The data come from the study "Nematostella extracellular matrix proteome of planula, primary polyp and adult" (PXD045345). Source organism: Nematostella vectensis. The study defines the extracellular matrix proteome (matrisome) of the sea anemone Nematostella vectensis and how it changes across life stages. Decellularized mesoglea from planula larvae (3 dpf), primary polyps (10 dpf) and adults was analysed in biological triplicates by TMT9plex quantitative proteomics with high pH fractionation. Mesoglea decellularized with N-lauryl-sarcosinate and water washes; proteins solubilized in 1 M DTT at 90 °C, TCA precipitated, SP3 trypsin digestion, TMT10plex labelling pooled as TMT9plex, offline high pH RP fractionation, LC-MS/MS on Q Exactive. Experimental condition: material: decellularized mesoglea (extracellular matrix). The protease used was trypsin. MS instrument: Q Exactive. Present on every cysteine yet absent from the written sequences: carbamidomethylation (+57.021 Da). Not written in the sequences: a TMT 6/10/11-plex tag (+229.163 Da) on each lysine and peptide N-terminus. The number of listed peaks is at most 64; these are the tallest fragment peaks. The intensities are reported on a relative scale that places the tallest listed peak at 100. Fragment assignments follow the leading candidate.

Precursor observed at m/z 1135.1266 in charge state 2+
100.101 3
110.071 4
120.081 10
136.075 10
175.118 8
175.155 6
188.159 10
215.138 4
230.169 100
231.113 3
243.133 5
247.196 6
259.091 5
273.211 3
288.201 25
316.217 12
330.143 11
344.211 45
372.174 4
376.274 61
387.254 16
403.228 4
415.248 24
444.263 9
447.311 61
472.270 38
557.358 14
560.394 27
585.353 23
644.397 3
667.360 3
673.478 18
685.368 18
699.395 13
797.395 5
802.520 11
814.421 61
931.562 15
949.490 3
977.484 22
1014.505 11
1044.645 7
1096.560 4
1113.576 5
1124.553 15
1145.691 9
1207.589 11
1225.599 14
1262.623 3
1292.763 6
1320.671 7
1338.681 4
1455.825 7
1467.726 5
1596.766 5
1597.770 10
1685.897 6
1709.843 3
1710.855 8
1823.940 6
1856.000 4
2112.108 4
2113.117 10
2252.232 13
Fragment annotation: y1 376.27, y2 447.31, y3 560.39, y4 673.48, y5 802.52, y6 931.56, y7 1044.65, y8 1145.69, y9 1292.76, y10 1455.83, b1 344.21, b2 415.25, b3 472.27, b4 585.35, b5 699.40, b6 814.42, b7 977.48, b8 1124.55, b9 1225.60, b10 1338.68, b11 1467.73, b12 1596.77, b13 1709.84, b6-NH3 797.40, b9-H2O 1207.59, b10-H2O 1320.67, a1 316.22, a2 387.25, a4 557.36, a7 949.49, a8 1096.56, int TI 215.14, int IE 243.13, int EE 259.09, int IEE 372.17, imm(F) 120.08, imm(Y) 136.08, whole tag 230.17
Suggested sequence: NAGINDYFTIEELIAK (prob. 0.99)
PTMs: only the fixed ones
Molecular formula: C98[13C]8H167N21[15N]2O31
Calculated monoisotopic mass: 2268.2407 Da
Mass error: -0.9 ppm
Share of listed intensity explained: 78%
Bond coverage: 15 of 15
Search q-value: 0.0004
Order not shown by the fragments: none